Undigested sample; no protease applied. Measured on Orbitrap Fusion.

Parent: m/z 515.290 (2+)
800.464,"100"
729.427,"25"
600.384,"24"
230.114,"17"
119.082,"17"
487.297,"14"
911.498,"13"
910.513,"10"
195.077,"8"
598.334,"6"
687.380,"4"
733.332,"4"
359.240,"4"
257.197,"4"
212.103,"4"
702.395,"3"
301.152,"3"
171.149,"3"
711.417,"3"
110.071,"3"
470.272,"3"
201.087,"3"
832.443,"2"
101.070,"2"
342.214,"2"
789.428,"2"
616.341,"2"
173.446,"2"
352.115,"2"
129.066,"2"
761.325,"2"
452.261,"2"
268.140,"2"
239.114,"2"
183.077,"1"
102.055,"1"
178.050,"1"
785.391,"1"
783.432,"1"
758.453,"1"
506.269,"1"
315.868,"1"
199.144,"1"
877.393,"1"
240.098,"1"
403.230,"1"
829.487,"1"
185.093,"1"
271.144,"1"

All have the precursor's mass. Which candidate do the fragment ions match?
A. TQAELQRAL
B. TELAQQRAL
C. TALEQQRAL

TQAELQRAL, candidate A. Compare the matched b and y ions: 7 for A, 2 for B and 2 for C.

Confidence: very strong
Annotation:
101.070  imm Q
102.055  imm E
183.077  int AE-H2O
201.087  int AE
212.103  b2-H2O
230.114  b2
301.152  b3
342.214  y3-NH3
359.240  y3
470.272  y4-NH3
487.297  y4
600.384  y5
711.417  y6-H2O
729.427  y6
783.432  y7-NH3
800.464  y7
910.513  y8-H2O
911.498  y8-NH3